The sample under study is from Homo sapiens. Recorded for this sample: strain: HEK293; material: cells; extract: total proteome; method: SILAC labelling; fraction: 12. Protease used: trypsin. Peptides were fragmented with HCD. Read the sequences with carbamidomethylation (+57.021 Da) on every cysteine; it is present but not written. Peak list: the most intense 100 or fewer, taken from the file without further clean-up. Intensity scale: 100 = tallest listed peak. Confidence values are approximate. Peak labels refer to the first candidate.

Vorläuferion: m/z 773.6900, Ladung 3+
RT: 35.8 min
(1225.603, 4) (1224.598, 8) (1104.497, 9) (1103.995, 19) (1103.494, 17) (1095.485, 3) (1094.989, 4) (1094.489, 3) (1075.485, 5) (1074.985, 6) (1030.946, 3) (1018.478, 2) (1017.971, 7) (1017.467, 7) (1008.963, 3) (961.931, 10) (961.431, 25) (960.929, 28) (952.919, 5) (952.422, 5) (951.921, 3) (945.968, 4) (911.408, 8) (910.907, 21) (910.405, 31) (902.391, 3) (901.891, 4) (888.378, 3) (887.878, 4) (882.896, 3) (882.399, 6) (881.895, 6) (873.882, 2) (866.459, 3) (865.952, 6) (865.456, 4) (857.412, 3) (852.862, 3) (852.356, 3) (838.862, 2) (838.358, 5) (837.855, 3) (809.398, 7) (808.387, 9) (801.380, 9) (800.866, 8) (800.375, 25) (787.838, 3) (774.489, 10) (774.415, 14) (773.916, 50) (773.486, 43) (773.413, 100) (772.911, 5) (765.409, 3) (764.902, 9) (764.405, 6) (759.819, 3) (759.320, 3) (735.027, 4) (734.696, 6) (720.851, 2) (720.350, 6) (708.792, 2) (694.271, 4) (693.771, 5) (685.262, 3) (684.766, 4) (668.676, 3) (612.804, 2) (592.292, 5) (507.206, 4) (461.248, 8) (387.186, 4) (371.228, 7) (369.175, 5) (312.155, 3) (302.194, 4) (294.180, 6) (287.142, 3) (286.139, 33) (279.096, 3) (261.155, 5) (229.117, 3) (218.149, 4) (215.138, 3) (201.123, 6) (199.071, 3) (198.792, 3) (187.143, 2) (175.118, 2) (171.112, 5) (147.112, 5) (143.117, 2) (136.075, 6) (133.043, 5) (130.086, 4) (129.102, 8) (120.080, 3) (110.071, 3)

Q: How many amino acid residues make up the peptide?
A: Residues: 20.

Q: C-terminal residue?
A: Lysine, K.

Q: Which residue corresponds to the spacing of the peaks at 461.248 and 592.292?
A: The separation is 131.044, consistent with methionine (M) at residue mass 131.040.

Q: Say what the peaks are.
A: imm(H) at 110.071; y1-H2O at 129.102; y1-NH3 at 130.086; imm(C(cam)) at 133.043; imm(Y) at 136.075; a2 at 143.117; y1 at 147.112; b2 at 171.112; internal LT-CO at 187.143; y2-NH3 at 201.123; internal LT at 215.138; y2 at 218.149; internal DL at 229.117; b3 at 286.139; b3 iso1 at 287.142; internal GDLT at 387.186; y4 at 461.248; y5 at 592.292; y10 2+ at 612.804; b7 at 720.350; y7 at 857.412; y14 2+ at 881.895; y14 2+ iso1 at 882.399; y14 2+ iso2 at 882.896; y15-NH3 2+ at 901.891; y15-NH3 2+ iso1 at 902.391; y15 2+ at 910.405; y15 2+ iso1 at 910.907; y15 2+ iso2 at 911.408; y16-H2O 2+ at 951.921; y16-NH3 2+ at 952.422; y16-NH3 2+ iso1 at 952.919; y16 2+ at 960.929; y16 2+ iso1 at 961.431; y16 2+ iso2 at 961.931; y17-NH3 2+ at 1008.963; y17 2+ at 1017.467; y17 2+ iso1 at 1017.971; y17 2+ iso2 at 1018.478; y18 2+ at 1074.985; y18 2+ iso1 at 1075.485; y19-H2O 2+ at 1094.489; y19-H2O 2+ iso1 at 1094.989; y19-H2O 2+ iso2 at 1095.485; y19 2+ at 1103.494; y19 2+ iso1 at 1103.995; y19 2+ iso2 at 1104.497; y10 at 1224.598; y10 iso1 at 1225.603

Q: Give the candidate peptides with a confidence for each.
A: IGDLTGYCTNPNRHQMGWAK
How sure: 90%

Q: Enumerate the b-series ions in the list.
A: b2, b3 and b7.

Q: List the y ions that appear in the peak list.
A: y1, y2, y4, y5, y7, y10, y14, y15, y16, y17, y18 and y19.